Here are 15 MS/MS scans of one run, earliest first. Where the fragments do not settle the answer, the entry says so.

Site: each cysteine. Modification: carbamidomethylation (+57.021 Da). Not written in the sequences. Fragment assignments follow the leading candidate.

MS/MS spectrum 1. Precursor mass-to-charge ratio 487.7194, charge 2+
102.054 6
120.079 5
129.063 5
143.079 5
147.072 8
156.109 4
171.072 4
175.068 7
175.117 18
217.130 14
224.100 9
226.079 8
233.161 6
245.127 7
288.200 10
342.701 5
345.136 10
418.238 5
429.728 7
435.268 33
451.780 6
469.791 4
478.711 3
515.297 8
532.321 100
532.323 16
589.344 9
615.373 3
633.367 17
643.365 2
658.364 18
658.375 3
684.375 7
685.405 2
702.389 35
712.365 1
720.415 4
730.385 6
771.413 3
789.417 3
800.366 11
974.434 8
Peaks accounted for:
175.117  y1+ +R
288.200  y2+ +L
435.268  y3+ +F
532.323  y4+ +P
633.367  y5+ +T
800.366  y6+ +S[Phospho]
175.068  b2+ +SS
418.238  y3-NH3+
515.297  y4-NH3+
702.389  y6-H3PO4+
789.417  y7-H3PO4+
345.136  b4-H3PO4+
478.711  p-H2O++
217.130  int. PF-CO
245.127  int. PF
120.079  imm(F)
Best hit: SSS[Phospho]TPFLR - 98%
Calculated mass: 973.4270 Da
Precursor mass error: -2.8 ppm
Explained intensity: 45%
Bonds covered: 6 of 7
Observed mass: 973.424 Da

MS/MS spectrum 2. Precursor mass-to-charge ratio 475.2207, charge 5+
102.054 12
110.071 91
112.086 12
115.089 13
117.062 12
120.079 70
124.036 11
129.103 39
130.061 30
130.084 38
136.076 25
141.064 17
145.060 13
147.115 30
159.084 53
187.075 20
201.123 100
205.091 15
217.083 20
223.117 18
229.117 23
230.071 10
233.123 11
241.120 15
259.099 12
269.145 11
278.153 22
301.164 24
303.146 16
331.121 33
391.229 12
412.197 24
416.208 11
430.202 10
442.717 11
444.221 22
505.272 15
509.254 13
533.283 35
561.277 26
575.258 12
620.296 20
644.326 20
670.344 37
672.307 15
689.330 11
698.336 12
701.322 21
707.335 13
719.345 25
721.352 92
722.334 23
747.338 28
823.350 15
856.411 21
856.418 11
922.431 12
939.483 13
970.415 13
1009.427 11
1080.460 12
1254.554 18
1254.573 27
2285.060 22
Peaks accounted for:
147.115  y1+ +K
939.483  y7+
1254.573  y10+ +GEE
701.322  y11++ +F
2285.060  y19+
145.060  b2+ +SG
129.103  y1-H2O+
130.084  y1-NH3+
201.123  y2-NH3+
922.431  y7-NH3+
301.164  int. SGR
110.071  imm(H)
120.079  imm(F)
136.076  imm(Y)
Best hit: SGESGRPYHFGEESYREWAK - 90%
Calculated mass: 2371.0618 Da
Precursor mass error: +2.2 ppm
Explained intensity: 35%
Bonds covered: 6 of 19
Observed mass: 2371.067 Da

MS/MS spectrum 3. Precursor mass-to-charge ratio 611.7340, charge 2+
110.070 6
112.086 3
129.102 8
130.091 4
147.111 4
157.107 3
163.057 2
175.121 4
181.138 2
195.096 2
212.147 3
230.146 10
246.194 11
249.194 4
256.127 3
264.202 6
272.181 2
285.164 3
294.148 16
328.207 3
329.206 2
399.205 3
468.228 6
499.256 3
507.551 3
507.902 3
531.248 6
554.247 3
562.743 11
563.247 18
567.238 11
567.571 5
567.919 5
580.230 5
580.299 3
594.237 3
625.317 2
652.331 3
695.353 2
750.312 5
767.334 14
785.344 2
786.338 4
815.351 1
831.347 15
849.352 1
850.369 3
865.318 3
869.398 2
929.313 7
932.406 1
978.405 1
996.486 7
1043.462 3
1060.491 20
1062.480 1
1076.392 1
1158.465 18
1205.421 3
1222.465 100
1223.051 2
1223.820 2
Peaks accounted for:
147.111  y1+ +K
294.148  y2+ +M[Oxidation]
285.164  b2+ +RQ
399.205  b3+ +N
929.313  b7+
129.102  y1-H2O+
230.146  y2-CH4SO+
468.228  b4-H3PO4+
831.347  b7-H3PO4+
865.318  b7-CH4SO+
562.743  p-H3PO4++
112.086  imm(R-NH3)
Best hit: RQNS[Phospho]M[Oxidation]TDM[Oxidation]K - 90%; alternatively RQNSM[Oxidation]T[Phospho]DM[Oxidation]K - 10%
Calculated mass: 1221.4519 Da
Precursor mass error: +1.2 ppm
Explained intensity: 22%
Bonds covered: 4 of 8
Observed mass: 1221.453 Da

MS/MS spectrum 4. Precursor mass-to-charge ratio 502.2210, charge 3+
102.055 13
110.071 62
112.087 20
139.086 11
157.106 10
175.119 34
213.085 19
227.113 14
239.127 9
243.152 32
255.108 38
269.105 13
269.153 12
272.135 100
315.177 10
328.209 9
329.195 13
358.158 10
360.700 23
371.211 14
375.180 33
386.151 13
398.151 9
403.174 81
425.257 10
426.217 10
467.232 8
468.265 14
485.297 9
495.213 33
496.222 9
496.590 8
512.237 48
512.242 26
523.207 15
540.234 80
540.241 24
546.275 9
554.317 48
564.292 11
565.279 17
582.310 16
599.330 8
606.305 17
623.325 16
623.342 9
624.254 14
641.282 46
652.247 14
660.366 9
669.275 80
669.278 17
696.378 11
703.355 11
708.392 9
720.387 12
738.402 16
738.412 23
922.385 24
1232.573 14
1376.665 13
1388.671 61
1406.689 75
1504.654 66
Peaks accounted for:
175.119  y1+ +R
485.297  y4+ +PGR
243.152  y4++
272.135  b2+ +RD
403.174  b3+ +M
540.234  b4+ +H
669.278  b5+ +E
371.211  y3-NH3+
468.265  y4-NH3+
554.317  y5-H3PO4+
738.402  y7-H3PO4+
255.108  b2-NH3+
386.151  b3-NH3+
523.207  b4-NH3+
652.247  b5-NH3+
922.385  b8-H3PO4+
1232.573  b11-H3PO4+
375.180  a3+
512.242  a4+
641.282  a5+
496.222  p-H2O+++
1504.654  p+
269.105  int. MH
398.151  int. MHE
102.055  imm(E)
110.071  imm(H)
112.087  imm(R-NH3)
Best hit: RDMHEPSS[Phospho]PGRR - 80%; alternatively RDMHEPS[Phospho]SPGRR - 20%
Observed mass: 1503.641 Da

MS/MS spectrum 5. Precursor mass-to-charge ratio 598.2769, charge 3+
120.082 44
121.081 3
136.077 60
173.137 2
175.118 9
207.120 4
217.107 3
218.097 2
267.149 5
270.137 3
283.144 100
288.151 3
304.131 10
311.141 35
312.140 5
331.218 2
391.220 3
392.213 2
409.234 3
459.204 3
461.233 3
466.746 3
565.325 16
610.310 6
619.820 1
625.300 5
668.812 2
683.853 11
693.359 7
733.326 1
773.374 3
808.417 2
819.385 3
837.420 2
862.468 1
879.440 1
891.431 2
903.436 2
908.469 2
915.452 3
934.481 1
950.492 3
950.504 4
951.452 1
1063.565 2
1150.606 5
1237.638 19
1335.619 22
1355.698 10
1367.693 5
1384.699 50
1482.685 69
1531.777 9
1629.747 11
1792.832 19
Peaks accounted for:
175.118  y1+ +R
331.218  y2+ +R
565.325  y4+ +PH
1335.619  y12+
1482.685  y13+ +F
1629.747  y14+ +F
311.141  b2+ +YF
808.417  y7-H3PO4+
879.440  y8-H3PO4+
950.492  y9-H3PO4+
1063.565  y10-H3PO4+
1150.606  y11-H3PO4+
1237.638  y12-H3PO4+
1384.699  y13-H3PO4+
733.326  y13-NH3++
1531.777  y14-H3PO4+
283.144  a2+
391.220  int. PHR
120.082  imm(F)
136.077  imm(Y)
Best hit: YFFSSLAASSS[Phospho]PHRR - 70%; alternatively YFFSSLAASS[Phospho]SPHRR - 10%; alternatively YFFSSLAAS[Phospho]SSPHRR - 10%
Observed mass: 1791.809 Da

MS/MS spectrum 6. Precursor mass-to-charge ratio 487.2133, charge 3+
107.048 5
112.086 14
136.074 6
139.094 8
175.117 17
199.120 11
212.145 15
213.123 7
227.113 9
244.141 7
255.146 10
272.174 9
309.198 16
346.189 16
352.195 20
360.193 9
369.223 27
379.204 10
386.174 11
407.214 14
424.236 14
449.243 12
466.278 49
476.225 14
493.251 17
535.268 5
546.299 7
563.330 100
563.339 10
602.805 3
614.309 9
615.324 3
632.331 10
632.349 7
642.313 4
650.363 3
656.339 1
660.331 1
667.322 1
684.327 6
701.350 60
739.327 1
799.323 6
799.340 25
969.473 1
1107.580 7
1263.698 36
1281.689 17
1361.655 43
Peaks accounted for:
175.117  y1+ +R
272.174  y2+ +P
369.223  y3+ +P
466.278  y4+ +P
563.330  y5+ +P
244.141  b2+ +RS
255.146  y2-NH3+
352.195  y3-NH3+
449.243  y4-NH3+
546.299  y5-NH3+
632.349  y6-H3PO4+
227.113  b2-NH3+
476.225  b4-H3PO4+
632.331  b5-H3PO4+
799.323  b6-H3PO4+
379.204  a3+
112.086  imm(R-NH3)
136.074  imm(Y)
Best hit: RSYS[Phospho]RS[Phospho]PPPPR - 95%
Calculated mass: 1458.6170 Da
Precursor mass error: +0.7 ppm
Explained intensity: 47%
Bonds covered: 6 of 10
Observed mass: 1458.618 Da

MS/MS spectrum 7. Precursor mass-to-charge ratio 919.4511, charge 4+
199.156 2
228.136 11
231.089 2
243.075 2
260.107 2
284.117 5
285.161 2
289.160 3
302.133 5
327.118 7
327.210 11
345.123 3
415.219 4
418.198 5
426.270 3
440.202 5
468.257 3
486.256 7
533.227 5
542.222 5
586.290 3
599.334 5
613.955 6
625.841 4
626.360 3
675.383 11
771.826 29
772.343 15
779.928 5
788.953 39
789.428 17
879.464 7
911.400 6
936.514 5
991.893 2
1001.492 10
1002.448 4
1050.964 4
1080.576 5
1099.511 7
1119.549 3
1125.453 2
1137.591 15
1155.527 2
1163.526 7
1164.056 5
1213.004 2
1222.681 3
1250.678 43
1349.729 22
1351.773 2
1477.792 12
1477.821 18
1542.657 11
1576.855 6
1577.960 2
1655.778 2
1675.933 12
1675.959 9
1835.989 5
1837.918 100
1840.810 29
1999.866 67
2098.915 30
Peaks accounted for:
289.160  y3+ +GGR
418.198  y4+ +E
533.227  y5+ +D
1542.657  y16+
771.826  y16++
1999.866  y20+
2098.915  y21+ +V
1099.511  y22++ +V
1163.526  y23++ +Q
302.133  b3+ +ATE
415.219  b4+ +I
486.256  b5+ +A
599.334  b6+ +I
936.514  b9+ +VTH
1080.576  b11+ +GS
1137.591  b12+ +G
1250.678  b13+ +I
625.841  b13++
1349.729  b14+ +V
675.383  b14++
1477.792  b15+ +Q
1576.855  b16+ +V
788.953  b16++
1675.933  b17+ +V
1835.989  b18+ +C
911.400  y19-H2O++
991.893  y20-NH3++
779.928  b16-H2O++
1222.681  a13+
228.136  int. VQ
260.107  int. VC
345.123  int. CPS
426.270  int. VQVV
Best hit: ATEIAIVTHGSGIVQVVCPSIPSGAGGDHGHHDEGGR - 90%
Calculated mass: 3673.7656 Da
Precursor mass error: +2.6 ppm
Explained intensity: 58%
Bonds covered: 17 of 36
Observed mass: 3673.775 Da

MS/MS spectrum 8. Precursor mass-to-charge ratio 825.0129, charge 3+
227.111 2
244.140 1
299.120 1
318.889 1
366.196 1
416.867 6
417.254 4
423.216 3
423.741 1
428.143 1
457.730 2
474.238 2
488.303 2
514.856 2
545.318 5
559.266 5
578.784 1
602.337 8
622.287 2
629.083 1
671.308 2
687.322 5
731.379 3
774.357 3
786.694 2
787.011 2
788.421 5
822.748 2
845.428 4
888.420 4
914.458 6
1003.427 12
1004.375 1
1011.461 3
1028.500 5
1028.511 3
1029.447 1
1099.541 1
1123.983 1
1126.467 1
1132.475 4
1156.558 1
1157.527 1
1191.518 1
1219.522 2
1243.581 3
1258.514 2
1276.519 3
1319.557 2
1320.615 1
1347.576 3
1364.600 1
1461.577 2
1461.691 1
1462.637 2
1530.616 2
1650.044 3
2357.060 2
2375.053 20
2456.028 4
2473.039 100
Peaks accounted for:
417.254  y4+
488.303  y5+ +A
545.318  y6+ +G
602.337  y7+ +G
731.379  y8+ +E
366.196  y8++
845.428  y10+ +GG
423.216  y10++
1126.467  y12+ +NS[Phospho]
244.140  b2+ +SR
559.266  b4+ +WE
687.322  b5+ +Q
774.357  b6+ +S
1003.427  b8+ +ND
1132.475  b9+ +E
1276.519  b11+ +SG
1347.576  b12+ +A
1461.577  b13+ +N
914.458  y11-H3PO4+
457.730  y11-H3PO4++
1028.500  y12-H3PO4+
1099.541  y13-H3PO4+
1156.558  y14-H3PO4+
578.784  y14-H3PO4++
1243.581  y15-H3PO4+
622.287  y15-H3PO4++
227.111  b2-NH3+
1258.514  b11-H2O+
1530.616  b14-H3PO4+
Best hit: SRWEQSNDESGANS[Phospho]GGEGGAGGRK - 99%
Calculated mass: 2472.0051 Da
Precursor mass error: +4.7 ppm
Explained intensity: 35%
Bonds covered: 15 of 23
Observed mass: 2472.017 Da

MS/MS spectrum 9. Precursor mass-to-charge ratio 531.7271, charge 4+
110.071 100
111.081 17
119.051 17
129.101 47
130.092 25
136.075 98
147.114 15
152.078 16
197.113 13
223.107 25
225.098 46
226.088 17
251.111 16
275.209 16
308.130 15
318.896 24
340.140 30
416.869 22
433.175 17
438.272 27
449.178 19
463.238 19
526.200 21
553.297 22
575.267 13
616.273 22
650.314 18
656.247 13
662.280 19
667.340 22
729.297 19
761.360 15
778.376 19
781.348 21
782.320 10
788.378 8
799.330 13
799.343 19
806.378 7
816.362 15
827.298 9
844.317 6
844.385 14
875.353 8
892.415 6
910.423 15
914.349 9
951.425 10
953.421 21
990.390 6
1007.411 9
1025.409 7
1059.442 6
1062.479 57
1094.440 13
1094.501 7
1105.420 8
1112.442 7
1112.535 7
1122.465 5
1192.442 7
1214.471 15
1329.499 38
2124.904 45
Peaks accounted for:
147.114  y1+ +K
275.209  y2+ +K
438.272  y3+ +Y
553.297  y4+ +D
667.340  y5+ +N
910.423  y7+ +DQ
225.098  b2+ +HS
526.200  b9++
1214.471  b10+ +Y
1329.499  b11+ +D
129.101  y1-H2O+
650.314  y5-NH3+
778.376  y6-NH3+
892.415  y7-H2O+
799.343  b7-H3PO4+
953.421  b9-H3PO4+
656.247  b11-H2O++
110.071  imm(H)
136.075  imm(Y)
Best hit: HSYGERS[Phospho]PGYDQNDYKK - 95%
Calculated mass: 2122.8746 Da
Precursor mass error: +2.2 ppm
Explained intensity: 46%
Bonds covered: 9 of 16
Observed mass: 2122.879 Da

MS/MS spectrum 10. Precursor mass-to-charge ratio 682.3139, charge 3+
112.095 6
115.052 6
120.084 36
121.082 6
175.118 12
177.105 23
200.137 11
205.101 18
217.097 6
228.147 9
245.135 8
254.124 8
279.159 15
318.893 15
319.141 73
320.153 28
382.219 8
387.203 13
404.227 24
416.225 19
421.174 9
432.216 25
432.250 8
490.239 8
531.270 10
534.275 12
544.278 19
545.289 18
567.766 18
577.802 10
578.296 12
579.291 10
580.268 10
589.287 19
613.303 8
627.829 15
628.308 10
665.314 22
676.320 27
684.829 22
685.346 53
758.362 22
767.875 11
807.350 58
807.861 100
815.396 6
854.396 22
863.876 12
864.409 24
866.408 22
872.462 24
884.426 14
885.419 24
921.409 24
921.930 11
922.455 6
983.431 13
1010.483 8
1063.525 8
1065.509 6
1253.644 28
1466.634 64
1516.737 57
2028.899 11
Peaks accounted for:
175.118  y1+ +R
416.225  y4+ +GPS
544.278  y6+ +GA
676.320  y13++
1466.634  y14+ +D
807.350  y15++ +F
205.101  b2+ +GF
319.141  b3+ +N
432.216  b4+ +L
579.291  b5+ +F
1063.525  b9+
613.303  y7-H3PO4+
884.426  y10-H3PO4+
1253.644  y13-H3PO4+
684.829  y14-H3PO4++
758.362  y15-H3PO4++
177.105  a2+
404.227  a4+
Best hit: GFNLFDVNRPSSS[Phospho]GAGPSR - 75%; alternatively GFNLFDVNRPSS[Phospho]SGAGPSR - 15%; alternatively GFNLFDVNRPS[Phospho]SSGAGPSR - 10%
Observed mass: 2043.920 Da

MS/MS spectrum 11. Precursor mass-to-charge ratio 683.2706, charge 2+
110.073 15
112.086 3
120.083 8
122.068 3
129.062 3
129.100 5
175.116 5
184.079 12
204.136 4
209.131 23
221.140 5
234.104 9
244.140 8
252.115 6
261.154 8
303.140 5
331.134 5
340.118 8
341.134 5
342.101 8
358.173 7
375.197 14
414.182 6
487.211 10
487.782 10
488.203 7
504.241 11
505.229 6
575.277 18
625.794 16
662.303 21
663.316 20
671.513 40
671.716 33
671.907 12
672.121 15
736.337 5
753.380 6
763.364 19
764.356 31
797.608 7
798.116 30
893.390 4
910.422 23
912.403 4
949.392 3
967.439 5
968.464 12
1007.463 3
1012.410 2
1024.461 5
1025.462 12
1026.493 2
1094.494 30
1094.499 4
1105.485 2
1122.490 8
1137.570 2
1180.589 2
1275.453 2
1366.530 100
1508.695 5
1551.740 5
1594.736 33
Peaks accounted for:
204.136  y2+ +GK
261.154  y3+ +G
375.197  y4+ +N
504.241  y5+ +E
575.277  y6+ +A
662.303  y7+ +S
763.364  y8+ +T
910.422  y9+ +F
967.439  y10+ +G
1024.461  y11+ +G
358.173  y4-NH3+
487.211  y5-NH3+
893.390  y9-NH3+
1007.463  y11-NH3+
1094.494  y12-NH3+
120.083  imm(F)
Best hit: SS[Phospho]SGGFTSAENGGK - 45%; alternatively S[Phospho]SSGGFTSAENGGK - 30%; alternatively SSS[Phospho]GGFTSAENGGK - 25%
Observed mass: 1364.527 Da

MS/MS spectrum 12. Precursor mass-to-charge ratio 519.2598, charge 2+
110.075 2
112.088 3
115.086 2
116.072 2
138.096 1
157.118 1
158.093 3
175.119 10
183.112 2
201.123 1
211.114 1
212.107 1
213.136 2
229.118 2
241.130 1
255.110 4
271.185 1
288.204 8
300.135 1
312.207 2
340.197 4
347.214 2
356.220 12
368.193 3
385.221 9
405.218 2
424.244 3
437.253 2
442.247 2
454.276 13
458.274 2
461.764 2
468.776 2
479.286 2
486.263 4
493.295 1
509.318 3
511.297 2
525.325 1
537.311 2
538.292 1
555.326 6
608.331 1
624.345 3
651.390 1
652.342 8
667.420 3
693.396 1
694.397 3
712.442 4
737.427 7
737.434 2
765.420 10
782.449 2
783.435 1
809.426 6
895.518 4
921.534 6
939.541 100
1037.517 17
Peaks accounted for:
175.119  y1+ +R
288.204  y2+ +I
229.118  b2+ +LD
385.221  b3+ +R
486.263  b4+ +T
158.093  y1-NH3+
454.276  y4-H3PO4+
555.326  y5-H3PO4+
356.220  y6-H3PO4++
368.193  b3-NH3+
652.342  b6-H3PO4+
765.420  b7-H3PO4+
201.123  a2+
458.274  a4+
1037.517  p+
112.088  imm(R-NH3)
Best hit: LDRTPS[Phospho]IR - 95%
Calculated mass: 1036.5067 Da
Precursor mass error: -1.6 ppm
Explained intensity: 36%
Bonds covered: 5 of 7
Observed mass: 1036.505 Da

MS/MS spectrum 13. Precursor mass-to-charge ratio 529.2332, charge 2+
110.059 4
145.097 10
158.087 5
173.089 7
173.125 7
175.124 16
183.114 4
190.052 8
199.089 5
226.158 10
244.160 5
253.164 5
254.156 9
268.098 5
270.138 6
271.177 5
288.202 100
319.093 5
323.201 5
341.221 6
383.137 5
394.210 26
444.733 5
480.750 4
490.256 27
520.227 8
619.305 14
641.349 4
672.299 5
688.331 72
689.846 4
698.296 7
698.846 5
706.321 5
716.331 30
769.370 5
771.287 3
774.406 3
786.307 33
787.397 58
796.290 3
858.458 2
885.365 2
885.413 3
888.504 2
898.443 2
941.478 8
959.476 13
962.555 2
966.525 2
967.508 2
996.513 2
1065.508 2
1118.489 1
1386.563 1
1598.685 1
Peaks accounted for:
288.202  y2+ +LR
490.256  y4+ +SD
619.305  y5+ +E
786.307  y6+ +S[Phospho]
885.365  y7+ +V
173.089  b2+ +AT
271.177  y2-NH3+
688.331  y6-H3PO4+
787.397  y7-H3PO4+
444.733  y8-H3PO4++
145.097  a2+
520.227  p-H2O++
Best hit: ATVS[Phospho]ESDLR - 99%
Calculated mass: 1056.4489 Da
Precursor mass error: +2.8 ppm
Explained intensity: 57%
Bonds covered: 5 of 8
Observed mass: 1056.452 Da

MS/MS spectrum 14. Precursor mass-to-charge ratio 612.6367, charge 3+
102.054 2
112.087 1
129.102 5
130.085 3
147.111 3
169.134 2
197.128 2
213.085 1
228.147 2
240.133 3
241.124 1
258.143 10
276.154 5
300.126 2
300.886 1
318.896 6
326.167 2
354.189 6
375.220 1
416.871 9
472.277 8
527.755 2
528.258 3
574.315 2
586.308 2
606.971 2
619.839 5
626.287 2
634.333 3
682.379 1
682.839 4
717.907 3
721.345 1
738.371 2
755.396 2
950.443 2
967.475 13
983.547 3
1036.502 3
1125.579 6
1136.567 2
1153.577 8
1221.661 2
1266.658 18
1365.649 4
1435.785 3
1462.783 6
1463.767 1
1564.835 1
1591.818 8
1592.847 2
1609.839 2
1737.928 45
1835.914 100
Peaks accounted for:
147.111  y1+ +K
276.154  y2+ +E
375.220  y3+ +V
472.277  y4+ +P
983.547  y9+
228.147  b2+ +RA
626.287  b12++
129.102  y1-H2O+
130.085  y1-NH3+
258.143  y2-H2O+
354.189  b4-H3PO4+
755.396  b8-H3PO4+
967.475  b10-H3PO4+
527.755  b11-H3PO4++
1153.577  b12-H3PO4+
1266.658  b13-H3PO4+
1462.783  b15-H3PO4+
1591.818  b16-H3PO4+
606.971  p-NH3+++
102.054  imm(E)
112.087  imm(R-NH3)
Best hit: RAGS[Phospho]GSTRPDSVLPVEK - 70%; alternatively RAGSGS[Phospho]TRPDSVLPVEK - 20%; alternatively RAGSGST[Phospho]RPDSVLPVEK - 10%
Observed mass: 1834.888 Da

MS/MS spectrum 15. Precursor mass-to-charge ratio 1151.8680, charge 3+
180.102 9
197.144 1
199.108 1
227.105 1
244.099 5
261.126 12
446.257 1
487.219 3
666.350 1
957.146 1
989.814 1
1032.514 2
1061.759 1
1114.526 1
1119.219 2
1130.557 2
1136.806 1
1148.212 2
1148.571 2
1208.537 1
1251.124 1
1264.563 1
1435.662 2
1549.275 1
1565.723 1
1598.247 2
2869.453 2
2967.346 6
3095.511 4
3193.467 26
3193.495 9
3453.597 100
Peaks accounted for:
446.257  y4+
1264.563  y21++
1435.662  y25++
2967.346  y26+ +P
3193.467  y28+ +PE
261.126  b2+ +LM[Oxidation]
487.219  b4+ +PE
3095.511  y28-H3PO4+
1119.219  p-H3PO4+++
Best hit: LM[Oxidation]PEPTAVALLYAQQQQQLM[Oxidation]HDNMGS[Phospho]GIEK - 20%; alternatively LM[Oxidation]PEPTAVALLY[Phospho]AQQQQQLM[Oxidation]HDNMGSGIEK - 20%; alternatively LM[Oxidation]PEPTAVALLY[Phospho]AQQQQQLMHDNM[Oxidation]GSGIEK - 15%
Observed mass: 3452.582 Da

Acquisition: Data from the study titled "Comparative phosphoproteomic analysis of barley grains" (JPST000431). Recorded for this sample: organism: Hordeum vulgare; material: seed embryo; extract: phosphopeptide enrichment (HAMMOC). Cleaved with trypsin. Instrument: TripleTOF 5600.